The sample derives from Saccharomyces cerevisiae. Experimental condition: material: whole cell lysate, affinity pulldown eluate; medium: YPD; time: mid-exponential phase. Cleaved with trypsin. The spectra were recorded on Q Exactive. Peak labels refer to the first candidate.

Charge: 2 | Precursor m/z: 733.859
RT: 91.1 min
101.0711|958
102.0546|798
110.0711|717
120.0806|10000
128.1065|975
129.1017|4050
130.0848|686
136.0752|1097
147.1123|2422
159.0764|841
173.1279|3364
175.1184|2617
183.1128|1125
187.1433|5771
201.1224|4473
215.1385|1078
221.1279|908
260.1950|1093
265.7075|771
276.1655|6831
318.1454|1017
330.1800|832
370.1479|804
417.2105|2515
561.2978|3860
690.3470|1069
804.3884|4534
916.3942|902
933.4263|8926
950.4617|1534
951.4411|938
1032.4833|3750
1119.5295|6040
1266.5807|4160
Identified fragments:
ion	m/z
y1 +R	175.1184
y2 +T	276.1655
y5 +GLD	561.2978
y6 +E	690.3470
y7 +N	804.3884
y8 +E	933.4263
y9 +V	1032.4833
y10 +S	1119.5295
y11 +F	1266.5807
b2 +VT	201.1224
y8-NH3	916.3942
b2-H2O	183.1128
b3-H2O	330.1800
b4-H2O	417.2105
a2	173.1279
immonium E	102.0546
immonium F	120.0806
Peptide: VTFSVENEGLDTR
Certainty: 0.99
Could also be: none
PTMs: none
Elemental formula: C62H99N17O24
Calculated monoisotopic mass: 1465.7049 Da
Explained intensity: 72%
Backbone bonds with an ion: 9 of 12
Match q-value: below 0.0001
From protein: G protein-coupled receptor GPR1 (GPR1, Q12361)
Residues: 435-447
Species: Saccharomyces cerevisiae
Precursor neutral mass: 1465.703 Da